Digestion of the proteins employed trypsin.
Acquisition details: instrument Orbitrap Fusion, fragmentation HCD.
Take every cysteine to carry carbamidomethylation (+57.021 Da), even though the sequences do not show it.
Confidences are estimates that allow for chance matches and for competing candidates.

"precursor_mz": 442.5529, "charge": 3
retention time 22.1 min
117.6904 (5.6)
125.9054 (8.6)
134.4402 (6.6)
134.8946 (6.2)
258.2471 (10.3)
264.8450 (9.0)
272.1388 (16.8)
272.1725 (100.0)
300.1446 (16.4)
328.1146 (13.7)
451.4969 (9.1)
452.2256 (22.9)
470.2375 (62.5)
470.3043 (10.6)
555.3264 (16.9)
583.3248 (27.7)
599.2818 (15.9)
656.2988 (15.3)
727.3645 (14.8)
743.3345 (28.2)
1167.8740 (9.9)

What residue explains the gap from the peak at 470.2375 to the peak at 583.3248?
Between the peaks lies a gap of 113.0873, matching leucine or isoleucine (L/I), for which the residue mass is 113.0841.

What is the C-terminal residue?
It is arginine (R).

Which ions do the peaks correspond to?
b2 (272.1388); y2 (272.1725); y5 2+ (300.1446); internal PDD (328.1146); b4-H2O (452.2256); b4 (470.2375); a5 (555.3264); b5 (583.3248); y5 (599.2818); y6 (656.2988); y7 (743.3345)

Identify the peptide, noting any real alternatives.
1. RDPTISGPDDPR [99%]

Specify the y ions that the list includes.
y2, y5, y6 and y7.

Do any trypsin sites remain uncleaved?
Total missed: 1 (after R1).

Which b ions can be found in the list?
b2, b4 and b5.